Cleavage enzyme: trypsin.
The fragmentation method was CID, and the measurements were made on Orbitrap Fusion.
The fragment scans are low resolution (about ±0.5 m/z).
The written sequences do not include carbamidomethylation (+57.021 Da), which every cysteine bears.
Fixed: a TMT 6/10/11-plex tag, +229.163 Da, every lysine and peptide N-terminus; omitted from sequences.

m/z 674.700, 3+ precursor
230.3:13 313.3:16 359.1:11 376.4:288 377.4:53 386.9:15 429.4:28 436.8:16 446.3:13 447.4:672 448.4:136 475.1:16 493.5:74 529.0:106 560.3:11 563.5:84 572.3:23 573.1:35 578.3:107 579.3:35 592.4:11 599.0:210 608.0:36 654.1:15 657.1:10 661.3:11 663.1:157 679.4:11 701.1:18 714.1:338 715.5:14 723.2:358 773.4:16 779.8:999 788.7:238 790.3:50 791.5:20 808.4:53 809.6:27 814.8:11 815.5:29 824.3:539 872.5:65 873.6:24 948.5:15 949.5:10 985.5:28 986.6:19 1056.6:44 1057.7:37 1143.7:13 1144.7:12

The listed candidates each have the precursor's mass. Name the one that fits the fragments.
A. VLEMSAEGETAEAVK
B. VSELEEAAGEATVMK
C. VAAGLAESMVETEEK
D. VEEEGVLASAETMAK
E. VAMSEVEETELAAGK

Answer: D
b and y ions with a match: 3 for A, 1 for B, 1 for C, 11 for D and 1 for E.

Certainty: secure
Marked peaks:
| m/z | ion |
|---|---|
| 376.4 | y1 |
| 447.4 | y2 |
| 578.3 | y3 |
| 808.4 | y5 |
| 872.5 | b6 |
| 985.5 | b7 |
| 493.5 | b7^2+ |
| 1056.6 | b8 |
| 529.0 | b8^2+ |
| 572.3 | b9^2+ |
| 608.0 | b10^2+ |
| 723.2 | b12^2+ |
| 788.7 | b13^2+ |
| 824.3 | b14^2+ |
| 429.4 | y2-H2O |
| 563.5 | b9-H2O^2+ |
| 599.0 | b10-H2O^2+ |
| 714.1 | b12-H2O^2+ |
| 779.8 | b13-H2O^2+ |
| 377.4 | y1 isotope |
| 448.4 | y2 isotope |
| 579.3 | y3 isotope |
| 809.6 | y5 isotope |
| 873.6 | b6 isotope |
| 986.6 | b7 isotope |
| 1057.7 | b8 isotope |